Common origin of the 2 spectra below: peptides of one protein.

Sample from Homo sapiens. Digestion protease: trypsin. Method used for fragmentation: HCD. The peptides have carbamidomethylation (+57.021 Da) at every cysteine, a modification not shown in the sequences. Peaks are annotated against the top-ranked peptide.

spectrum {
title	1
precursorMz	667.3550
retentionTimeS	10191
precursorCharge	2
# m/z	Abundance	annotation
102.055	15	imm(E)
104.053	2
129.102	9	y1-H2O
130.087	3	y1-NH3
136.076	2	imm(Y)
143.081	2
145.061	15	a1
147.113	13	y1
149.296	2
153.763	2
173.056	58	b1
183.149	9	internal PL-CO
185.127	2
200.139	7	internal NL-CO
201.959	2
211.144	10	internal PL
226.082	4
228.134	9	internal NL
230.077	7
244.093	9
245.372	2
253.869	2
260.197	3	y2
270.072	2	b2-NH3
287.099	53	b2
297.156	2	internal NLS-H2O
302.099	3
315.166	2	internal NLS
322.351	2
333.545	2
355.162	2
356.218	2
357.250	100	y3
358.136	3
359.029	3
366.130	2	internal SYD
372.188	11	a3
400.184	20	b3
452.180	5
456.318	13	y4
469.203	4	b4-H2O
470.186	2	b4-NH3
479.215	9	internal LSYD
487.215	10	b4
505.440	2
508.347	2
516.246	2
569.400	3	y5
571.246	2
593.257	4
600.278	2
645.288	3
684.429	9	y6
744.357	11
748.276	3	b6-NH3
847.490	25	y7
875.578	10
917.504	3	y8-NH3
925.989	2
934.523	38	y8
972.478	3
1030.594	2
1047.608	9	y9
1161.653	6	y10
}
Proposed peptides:
* (carb)-ENLSYDLVPLK (prob. 99%)

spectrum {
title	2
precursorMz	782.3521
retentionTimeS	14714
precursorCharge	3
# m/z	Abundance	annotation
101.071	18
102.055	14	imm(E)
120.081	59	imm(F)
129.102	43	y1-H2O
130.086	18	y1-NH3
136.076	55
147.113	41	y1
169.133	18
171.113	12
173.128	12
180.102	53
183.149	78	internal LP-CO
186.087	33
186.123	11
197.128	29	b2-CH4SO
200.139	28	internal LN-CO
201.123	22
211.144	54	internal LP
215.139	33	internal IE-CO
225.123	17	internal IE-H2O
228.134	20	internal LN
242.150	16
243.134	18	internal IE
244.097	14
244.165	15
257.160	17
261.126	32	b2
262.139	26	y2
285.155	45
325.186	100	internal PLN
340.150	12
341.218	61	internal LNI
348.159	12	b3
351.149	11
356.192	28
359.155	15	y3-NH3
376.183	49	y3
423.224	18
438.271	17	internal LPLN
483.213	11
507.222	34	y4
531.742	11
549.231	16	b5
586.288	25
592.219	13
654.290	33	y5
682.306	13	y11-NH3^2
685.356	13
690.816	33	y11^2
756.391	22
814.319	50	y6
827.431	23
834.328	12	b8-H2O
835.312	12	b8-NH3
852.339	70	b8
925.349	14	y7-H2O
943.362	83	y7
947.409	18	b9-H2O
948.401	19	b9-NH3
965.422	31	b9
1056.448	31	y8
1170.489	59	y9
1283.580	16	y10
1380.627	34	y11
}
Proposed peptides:
* LM(ox)SSNSTDLPLNIECFMNDK (prob. 99%)

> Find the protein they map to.
Heat shock protein 105 kDa (HSPH1, Q92598).

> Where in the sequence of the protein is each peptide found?
ENLSYDLVPLK (85-95), LMSSNSTDLPLNIECFMNDK (276-295).

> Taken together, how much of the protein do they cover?
4% of the protein: 31 of 858 residues.